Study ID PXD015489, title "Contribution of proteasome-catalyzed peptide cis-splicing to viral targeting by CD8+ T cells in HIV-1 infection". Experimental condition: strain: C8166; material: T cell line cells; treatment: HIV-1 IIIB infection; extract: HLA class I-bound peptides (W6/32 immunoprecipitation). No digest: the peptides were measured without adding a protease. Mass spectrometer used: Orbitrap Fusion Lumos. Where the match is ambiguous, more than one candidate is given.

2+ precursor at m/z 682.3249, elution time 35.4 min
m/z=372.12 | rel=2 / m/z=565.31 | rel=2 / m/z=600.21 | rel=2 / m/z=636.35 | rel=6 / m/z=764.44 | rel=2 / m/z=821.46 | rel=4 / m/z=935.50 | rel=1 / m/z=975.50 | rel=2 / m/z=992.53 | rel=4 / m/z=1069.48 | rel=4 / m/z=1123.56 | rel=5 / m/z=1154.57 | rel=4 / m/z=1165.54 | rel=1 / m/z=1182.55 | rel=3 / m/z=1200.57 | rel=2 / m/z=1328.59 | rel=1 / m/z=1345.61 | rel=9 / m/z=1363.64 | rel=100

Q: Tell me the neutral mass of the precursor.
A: 1362.635 Da; that is (m/z − 1.00728) times 2.

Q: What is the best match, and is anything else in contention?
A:
1) (pyro)-QEMGNGKANRLY (0.99)

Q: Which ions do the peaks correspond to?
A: 372.12: b3 | 565.31: y4 | 600.21: b6 | 636.35: y5 | 764.44: y6 | 821.46: y7 | 935.50: y8 | 975.50: y9-NH3 | 992.53: y9 | 1069.48: b10 | 1123.56: y10 | 1165.54: b11-NH3 | 1363.64: prec

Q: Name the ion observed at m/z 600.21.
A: Assignment for m/z 600.21: b6, i.e. the first 6 residues (QEMGNG), charge 1+.

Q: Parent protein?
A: Stromal membrane-associated protein 2 (SMAP2, Q8WU79), residues 82 to 93.

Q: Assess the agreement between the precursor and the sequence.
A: From the calculated m/z, 682.3248, an error of +0.2 ppm follows.